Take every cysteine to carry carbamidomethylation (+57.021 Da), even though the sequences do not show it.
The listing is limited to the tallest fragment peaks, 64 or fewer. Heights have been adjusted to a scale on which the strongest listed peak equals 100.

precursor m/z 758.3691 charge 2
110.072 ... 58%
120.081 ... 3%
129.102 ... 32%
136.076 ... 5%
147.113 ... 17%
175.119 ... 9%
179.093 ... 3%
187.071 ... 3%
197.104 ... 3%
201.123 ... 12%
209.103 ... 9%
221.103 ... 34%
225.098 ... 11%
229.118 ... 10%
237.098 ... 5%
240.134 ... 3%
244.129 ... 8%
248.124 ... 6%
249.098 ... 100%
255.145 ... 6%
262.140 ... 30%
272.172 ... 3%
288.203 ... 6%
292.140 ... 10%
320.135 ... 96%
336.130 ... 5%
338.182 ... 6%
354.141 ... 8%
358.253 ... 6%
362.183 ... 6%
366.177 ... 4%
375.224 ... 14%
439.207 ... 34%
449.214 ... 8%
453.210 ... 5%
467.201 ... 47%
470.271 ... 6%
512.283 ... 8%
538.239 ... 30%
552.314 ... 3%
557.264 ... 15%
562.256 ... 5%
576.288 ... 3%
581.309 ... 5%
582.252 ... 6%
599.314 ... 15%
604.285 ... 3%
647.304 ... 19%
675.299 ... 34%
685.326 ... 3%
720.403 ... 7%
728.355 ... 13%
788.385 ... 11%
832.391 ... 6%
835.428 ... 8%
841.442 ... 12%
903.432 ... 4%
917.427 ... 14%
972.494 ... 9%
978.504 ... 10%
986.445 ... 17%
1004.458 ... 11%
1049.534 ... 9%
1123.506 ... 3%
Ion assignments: 147.113 [y1]; 262.140 [y2]; 375.224 [y3]; 512.283 [y4]; 599.314 [y5]; 728.355 [y6]; 841.442 [y7]; 978.504 [y8]; 1049.534 [y9]; 249.098 [b2]; 320.135 [b3]; 467.201 [b4]; 538.239 [b5]; 675.299 [b6]; 788.385 [b7]; 917.427 [b8]; 1004.458 [b9]; 129.102 [y1-H2O]; 244.129 [y2-H2O]; 581.309 [y5-H2O]; 986.445 [b9-H2O]; 1123.506 [b10-H2O]; 562.256 [b10-H2O²⁺]; 221.103 [a2]; 292.140 [a3]; 439.207 [a4]; 647.304 [a6]; 197.104 [internal SH-CO]; 201.123 [internal LD-CO]; 209.103 [internal HA]; 225.098 [internal SH]; 229.118 [internal LD]; 336.130 [internal ESH-H2O]; 338.182 [internal SHL]; 354.141 [internal ESH]; 366.177 [internal HLD]; 453.210 [internal SHLD]; 110.072 [imm. H]; 120.081 [imm. F]
Best match: [-17.0265]-QHAFAHIESHLDK
Estimated probability: 99%
Alternatives: none in contention
Modified residues: cyclisation to pyroglutamate on the N-terminus
Chemical formula: C68H98N20O20
Theoretical neutral mass: 1514.7266 Da
Precursor mass error: -2.0 ppm
Bond coverage: 11 of 12

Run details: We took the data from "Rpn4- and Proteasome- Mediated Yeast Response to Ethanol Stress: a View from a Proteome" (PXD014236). The sample was prepared from Saccharomyces cerevisiae. Cells lysed by sonication in ProteaseMAX, reduced, alkylated, trypsin digested, desalted on Oasis HLB. Nano LC C18 (120 min gradient) on Q Exactive HF, DDA top 15. Enzyme used for proteolysis: trypsin. These spectra were measured on Q Exactive HF.